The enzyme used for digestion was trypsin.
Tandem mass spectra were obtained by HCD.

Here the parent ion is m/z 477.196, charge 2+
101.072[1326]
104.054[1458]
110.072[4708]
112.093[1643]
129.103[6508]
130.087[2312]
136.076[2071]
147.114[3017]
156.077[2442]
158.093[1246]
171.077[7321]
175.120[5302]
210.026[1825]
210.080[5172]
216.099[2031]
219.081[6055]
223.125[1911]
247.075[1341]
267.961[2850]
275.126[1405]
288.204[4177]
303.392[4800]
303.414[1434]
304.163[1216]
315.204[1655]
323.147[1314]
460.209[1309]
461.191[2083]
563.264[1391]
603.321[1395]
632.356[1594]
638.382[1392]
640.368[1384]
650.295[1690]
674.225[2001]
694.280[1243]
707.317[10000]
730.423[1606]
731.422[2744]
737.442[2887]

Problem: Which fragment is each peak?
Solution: 101.072: imm Q, 104.054: imm M, 158.093: y1-NH3, 175.120: y1, 219.081: a2, 247.075: b2, 304.163: y2, 563.264: y4, 650.295: y5, 707.317: y6

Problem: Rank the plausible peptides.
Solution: DMGSMQER
Confidence: secure

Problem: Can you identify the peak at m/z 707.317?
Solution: m/z 707.317: y6, the last 6 residues (GSMQER), charge 1+.

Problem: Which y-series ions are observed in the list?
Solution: y1, y2, y4, y5 and y6.

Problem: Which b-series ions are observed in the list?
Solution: b2.

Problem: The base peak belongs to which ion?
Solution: The peak at m/z 707.317 is assigned to y6, which represents the last 6 residues (GSMQER), charge 1+.